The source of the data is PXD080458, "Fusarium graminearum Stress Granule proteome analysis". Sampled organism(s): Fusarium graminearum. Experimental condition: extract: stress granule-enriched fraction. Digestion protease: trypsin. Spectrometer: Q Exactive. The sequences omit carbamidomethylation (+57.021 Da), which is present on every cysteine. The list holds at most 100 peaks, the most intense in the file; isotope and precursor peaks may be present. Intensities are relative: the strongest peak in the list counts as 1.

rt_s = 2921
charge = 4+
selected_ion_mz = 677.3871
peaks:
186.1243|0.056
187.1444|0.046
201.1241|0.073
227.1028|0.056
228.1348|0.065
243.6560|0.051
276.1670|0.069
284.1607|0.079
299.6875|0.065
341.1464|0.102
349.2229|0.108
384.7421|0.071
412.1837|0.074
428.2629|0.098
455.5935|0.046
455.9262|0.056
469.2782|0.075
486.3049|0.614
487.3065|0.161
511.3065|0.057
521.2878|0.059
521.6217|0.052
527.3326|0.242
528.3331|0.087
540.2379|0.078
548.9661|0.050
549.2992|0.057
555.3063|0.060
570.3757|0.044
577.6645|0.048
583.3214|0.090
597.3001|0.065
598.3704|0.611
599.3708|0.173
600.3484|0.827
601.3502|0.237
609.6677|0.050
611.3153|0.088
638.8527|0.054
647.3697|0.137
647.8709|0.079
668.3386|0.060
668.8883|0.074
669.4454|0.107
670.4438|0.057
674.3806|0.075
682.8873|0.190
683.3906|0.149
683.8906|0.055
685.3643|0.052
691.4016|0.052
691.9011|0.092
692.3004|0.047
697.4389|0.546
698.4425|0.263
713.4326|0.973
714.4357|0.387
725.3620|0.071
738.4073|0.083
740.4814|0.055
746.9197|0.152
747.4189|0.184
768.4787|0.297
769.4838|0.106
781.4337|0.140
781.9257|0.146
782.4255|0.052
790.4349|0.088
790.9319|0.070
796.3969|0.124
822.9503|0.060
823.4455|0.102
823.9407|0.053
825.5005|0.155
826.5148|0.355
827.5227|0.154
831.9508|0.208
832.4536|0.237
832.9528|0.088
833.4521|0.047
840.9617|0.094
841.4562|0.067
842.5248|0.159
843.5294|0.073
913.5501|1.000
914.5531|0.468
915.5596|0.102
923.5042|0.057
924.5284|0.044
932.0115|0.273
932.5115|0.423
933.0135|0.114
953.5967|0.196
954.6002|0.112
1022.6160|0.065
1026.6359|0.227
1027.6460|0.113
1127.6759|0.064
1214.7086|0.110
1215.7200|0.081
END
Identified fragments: 276.1670 -> y2 | 486.3049 -> y4 | 243.6560 -> y4 2+ | 600.3484 -> y5 | 713.4326 -> y6 | 826.5148 -> y7 | 913.5501 -> y8 | 1026.6359 -> y9 | 1127.6759 -> y10 | 1214.7086 -> y11 | 428.2629 -> b4 | 527.3326 -> b5 | 598.3704 -> b6 | 299.6875 -> b6 2+ | 697.4389 -> b7 | 349.2229 -> b7 2+ | 768.4787 -> b8 | 384.7421 -> b8 2+ | 825.5005 -> b9 | 953.5967 -> b10 | 647.3697 -> b13 2+ | 682.8873 -> b14 2+ | 455.5935 -> b14 3+ | 746.9197 -> b15 2+ | 790.4349 -> b16 2+ | 840.9617 -> b17 2+ | 186.1243 -> y3-H2O 2+ | 469.2782 -> y4-NH3 | 583.3214 -> y5-NH3 | 638.8527 -> b13-NH3 2+ | 674.3806 -> b14-NH3 2+ | 738.4073 -> b15-NH3 2+ | 781.4337 -> b16-H2O 2+ | 781.9257 -> b16-NH3 2+ | 831.9508 -> b17-H2O 2+ | 832.4536 -> b17-NH3 2+ | 932.0115 -> b19-H2O 2+ | 932.5115 -> b19-NH3 2+ | 570.3757 -> a6 | 669.4454 -> a7 | 740.4814 -> a8 | 201.1241 -> int(LS) | 227.1028 -> int(PE) | 228.1348 -> int(LN) | 341.1464 -> int(PEN) | 412.1837 -> int(PENA) | 455.9262 -> b14 3+ 13C | 487.3065 -> y4 13C | 528.3331 -> b5 13C | 599.3708 -> b6 13C | 601.3502 -> y5 13C | 647.8709 -> b13 2+ 13C | 670.4438 -> a7 13C | 683.3906 -> b14 2+ 13C | 683.8906 -> b14 2+ 13C2 | 698.4425 -> b7 13C | 714.4357 -> y6 13C | 747.4189 -> b15 2+ 13C | 769.4838 -> b8 13C | 782.4255 -> b16-NH3 2+ 13C | 790.9319 -> b16 2+ 13C | 827.5227 -> y7 13C | 832.9528 -> b17-NH3 2+ 13C | 833.4521 -> b17-NH3 2+ 13C2 | 841.4562 -> b17 2+ 13C | 914.5531 -> y8 13C | 915.5596 -> y8 13C2 | 933.0135 -> b19-NH3 2+ 13C | 954.6002 -> b10 13C | 1027.6460 -> y9 13C | 1215.7200 -> y11 13C
Rank 1: RGTLVAVAGKPENAQSTLSILNPITR, near certain, 99%
Mods: none; Cleavages seen: 18 of 25; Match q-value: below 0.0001; Protein: Altered inheritance of mitochondria protein 24, mitochondrial (FUG_LOCUS356327, A0A2H3G1E1); Measured neutral mass: 2705.519 Da